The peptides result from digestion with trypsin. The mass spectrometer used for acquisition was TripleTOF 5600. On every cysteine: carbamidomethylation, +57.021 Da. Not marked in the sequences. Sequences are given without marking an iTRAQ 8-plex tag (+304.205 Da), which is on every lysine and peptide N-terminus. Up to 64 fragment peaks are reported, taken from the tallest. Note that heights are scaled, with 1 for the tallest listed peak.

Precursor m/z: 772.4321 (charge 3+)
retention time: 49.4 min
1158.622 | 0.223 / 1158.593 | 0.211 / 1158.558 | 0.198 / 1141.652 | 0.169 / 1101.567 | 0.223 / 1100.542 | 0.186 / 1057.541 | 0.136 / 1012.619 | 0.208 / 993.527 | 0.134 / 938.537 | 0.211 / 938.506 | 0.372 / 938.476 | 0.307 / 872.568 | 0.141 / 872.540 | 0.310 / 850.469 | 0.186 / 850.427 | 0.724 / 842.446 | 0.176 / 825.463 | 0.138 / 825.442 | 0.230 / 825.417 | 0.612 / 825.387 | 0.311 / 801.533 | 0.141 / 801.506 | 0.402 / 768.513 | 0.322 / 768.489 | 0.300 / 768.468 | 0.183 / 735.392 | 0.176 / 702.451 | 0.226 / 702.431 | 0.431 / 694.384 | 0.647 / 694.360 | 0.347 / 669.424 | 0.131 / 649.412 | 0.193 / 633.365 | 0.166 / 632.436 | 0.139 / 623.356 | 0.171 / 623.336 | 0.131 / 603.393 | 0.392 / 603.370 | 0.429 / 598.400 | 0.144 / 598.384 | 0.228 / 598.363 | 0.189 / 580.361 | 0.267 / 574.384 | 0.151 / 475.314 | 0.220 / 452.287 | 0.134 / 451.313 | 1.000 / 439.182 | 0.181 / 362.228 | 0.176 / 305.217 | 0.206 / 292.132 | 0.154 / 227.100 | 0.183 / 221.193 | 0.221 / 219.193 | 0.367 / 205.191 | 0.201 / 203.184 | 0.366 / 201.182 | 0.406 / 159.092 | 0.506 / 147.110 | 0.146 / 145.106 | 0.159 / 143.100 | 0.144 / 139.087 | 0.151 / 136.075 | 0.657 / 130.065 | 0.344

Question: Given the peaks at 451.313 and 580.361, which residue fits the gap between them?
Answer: The gap is 129.048, which matches glutamate (E), residue mass 129.043.

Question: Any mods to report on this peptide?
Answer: Negative.

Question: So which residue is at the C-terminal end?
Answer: K, that is, lysine.

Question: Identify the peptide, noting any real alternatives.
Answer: GIQVVAWTVNTFDEK
Match confidence: almost certain

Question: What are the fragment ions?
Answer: y1 = 451.313; y2 = 580.361; y4 = 842.446; y6 = 1057.541; b1 = 362.228; b2 = 475.314; b3 = 603.370; b4 = 702.431; b5 = 801.506; b6 = 872.540; y4-NH3 = 825.417; b8-H2O = 1141.652; immonium W = 159.092

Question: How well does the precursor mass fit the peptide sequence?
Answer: Taking 772.4334 as the calculated m/z, the error equals -1.6 ppm.

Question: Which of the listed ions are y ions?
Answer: y1, y2, y4 and y6.

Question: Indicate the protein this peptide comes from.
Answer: GP-PDE domain-containing protein (GDE1, A0ABI7X9B0), residues 293 to 307.